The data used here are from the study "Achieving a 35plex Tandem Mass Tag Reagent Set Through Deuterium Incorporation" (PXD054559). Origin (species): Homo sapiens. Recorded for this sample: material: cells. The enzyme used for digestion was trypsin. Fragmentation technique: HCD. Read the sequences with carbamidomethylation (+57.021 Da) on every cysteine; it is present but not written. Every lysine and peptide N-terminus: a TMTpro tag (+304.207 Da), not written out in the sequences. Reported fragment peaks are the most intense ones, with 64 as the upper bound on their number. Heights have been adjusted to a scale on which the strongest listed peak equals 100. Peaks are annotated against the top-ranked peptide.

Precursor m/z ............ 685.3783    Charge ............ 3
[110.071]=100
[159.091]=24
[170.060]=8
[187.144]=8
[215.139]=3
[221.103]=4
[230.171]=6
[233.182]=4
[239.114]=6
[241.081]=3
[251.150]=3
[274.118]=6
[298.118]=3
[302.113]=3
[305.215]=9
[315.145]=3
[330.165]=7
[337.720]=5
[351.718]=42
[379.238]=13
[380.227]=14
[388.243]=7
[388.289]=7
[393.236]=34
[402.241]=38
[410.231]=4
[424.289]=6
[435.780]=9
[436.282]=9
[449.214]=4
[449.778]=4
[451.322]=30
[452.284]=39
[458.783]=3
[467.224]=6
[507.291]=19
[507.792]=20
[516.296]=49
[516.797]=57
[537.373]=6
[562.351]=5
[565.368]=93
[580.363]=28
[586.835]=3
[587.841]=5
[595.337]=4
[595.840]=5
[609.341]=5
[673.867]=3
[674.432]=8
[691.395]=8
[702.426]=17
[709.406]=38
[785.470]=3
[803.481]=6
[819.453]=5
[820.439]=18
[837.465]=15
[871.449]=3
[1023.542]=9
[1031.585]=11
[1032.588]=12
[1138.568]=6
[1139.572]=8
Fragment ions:
451.32 → y1
580.36 → y2
709.41 → y3
837.47 → y4
1023.54 → y5
1138.57 → y6
452.28 → b1
565.37 → b2
702.43 → b3
351.72 → b3++
803.48 → b4
402.24 → b4++
458.78 → b5++
1031.59 → b6
516.30 → b6++
609.34 → b7++
562.35 → y2-H2O
691.40 → y3-H2O
819.45 → y4-H2O
820.44 → y4-NH3
410.23 → y4-H2O++
785.47 → b4-H2O
393.24 → b4-H2O++
449.78 → b5-H2O++
507.29 → b6-H2O++
424.29 → a1
537.37 → a2
674.43 → a3
187.14 → TL-CO internal
215.14 → TL internal
221.10 → HT-H2O internal
239.11 → HT internal
251.15 → LH internal
274.12 → DW-CO internal
302.11 → DW internal
315.15 → WQ internal
330.17 → TLD internal
467.22 → HTLD internal
110.07 → immonium H
159.09 → immonium W
305.22 → whole tag
507.79 → b6-H2O++ isotope
516.80 → b6++ isotope
1032.59 → b6 isotope
1139.57 → y6 isotope
Hits:
* FLHTLDWQEEK: confident
Monoisotopic mass: 2053.1130 Da; Explained intensity: 88%; Cleavages seen: 10 of 10; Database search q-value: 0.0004; Protein match: Cyclin-G-associated kinase (GAK, O14976); Species: Homo sapiens; Measured neutral mass: 2053.113 Da; Order not shown by the fragments: none